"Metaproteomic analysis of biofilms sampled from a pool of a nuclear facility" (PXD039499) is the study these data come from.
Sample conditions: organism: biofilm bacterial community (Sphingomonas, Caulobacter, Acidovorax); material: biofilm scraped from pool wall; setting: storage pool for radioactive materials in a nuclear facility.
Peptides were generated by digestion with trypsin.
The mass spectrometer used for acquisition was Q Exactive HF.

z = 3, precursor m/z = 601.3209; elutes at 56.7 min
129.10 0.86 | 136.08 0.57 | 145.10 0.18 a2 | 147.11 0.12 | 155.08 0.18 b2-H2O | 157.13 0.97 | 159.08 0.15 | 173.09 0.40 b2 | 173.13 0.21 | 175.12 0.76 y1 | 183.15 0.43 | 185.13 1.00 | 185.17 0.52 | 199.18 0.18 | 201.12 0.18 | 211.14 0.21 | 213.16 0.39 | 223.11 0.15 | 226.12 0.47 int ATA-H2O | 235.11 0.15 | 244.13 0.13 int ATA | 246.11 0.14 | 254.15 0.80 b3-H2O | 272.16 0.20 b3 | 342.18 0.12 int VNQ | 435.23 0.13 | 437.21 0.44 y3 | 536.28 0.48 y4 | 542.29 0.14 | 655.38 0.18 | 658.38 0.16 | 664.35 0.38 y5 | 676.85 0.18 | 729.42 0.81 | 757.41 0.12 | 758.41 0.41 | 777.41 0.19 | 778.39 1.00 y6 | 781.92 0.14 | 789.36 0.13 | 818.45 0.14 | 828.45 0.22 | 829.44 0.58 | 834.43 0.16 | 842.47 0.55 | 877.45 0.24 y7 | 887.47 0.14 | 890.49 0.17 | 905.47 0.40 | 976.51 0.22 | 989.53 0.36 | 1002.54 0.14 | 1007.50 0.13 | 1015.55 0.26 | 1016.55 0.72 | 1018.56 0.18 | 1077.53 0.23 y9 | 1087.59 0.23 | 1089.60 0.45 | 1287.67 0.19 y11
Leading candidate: ATVATAPLAEVNQVFDR
P(correct): 99%
Mods: none
Error: +2.1 ppm
Intensity explained: 31%
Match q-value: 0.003
Order not shown by the fragments: A1-T2, A4-A6, P7-L8, A9-E10, F15-D16